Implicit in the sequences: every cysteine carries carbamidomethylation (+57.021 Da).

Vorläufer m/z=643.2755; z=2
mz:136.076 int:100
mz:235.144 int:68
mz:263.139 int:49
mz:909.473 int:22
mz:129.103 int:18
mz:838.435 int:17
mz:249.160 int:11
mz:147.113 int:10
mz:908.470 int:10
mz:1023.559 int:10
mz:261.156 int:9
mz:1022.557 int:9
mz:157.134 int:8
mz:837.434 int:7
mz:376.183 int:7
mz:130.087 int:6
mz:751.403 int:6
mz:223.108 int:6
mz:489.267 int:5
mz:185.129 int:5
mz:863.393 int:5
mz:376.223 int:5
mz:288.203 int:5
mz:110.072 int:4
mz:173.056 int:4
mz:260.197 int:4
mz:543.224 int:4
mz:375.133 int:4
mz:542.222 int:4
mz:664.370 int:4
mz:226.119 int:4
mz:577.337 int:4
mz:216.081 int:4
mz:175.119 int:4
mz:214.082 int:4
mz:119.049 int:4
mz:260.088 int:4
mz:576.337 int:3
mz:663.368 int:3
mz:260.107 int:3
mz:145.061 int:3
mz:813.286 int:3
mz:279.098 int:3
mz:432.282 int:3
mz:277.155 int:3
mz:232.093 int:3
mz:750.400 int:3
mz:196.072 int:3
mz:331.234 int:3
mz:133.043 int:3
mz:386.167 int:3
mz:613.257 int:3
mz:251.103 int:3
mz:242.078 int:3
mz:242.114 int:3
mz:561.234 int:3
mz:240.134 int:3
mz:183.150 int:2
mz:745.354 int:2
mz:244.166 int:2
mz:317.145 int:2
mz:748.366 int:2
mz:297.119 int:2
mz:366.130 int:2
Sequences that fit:
1. DGSYDMQIDNK (prob. 0.99)
Modifications: none | Organism: Mus musculus | Order not fixed by the main ion series: D1-G2, M6-Q7
Identified fragments:
  129.103 y1-H2O
  130.087 y1-NH3
  136.076 imm Y
  145.061 a2
  147.113 y1
  173.056 b2
  232.093 a3
  242.078 b3-H2O
  260.088 b3
  261.156 y2
  366.130 SYD internal
  375.133 DMQ internal
  376.183 y3
  489.267 y4
  748.366 y6
  863.393 y7

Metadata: The sample is from Mus musculus. Sample conditions: strain: C57BL/6J; material: isolated lung alveolar type 2 cells; genotype: Sftpc I73T knock-in (I73T/CreERT). Proteolytic enzyme: trypsin. The mass spectrometer used was Q Exactive HF, with HCD as the fragmentation method.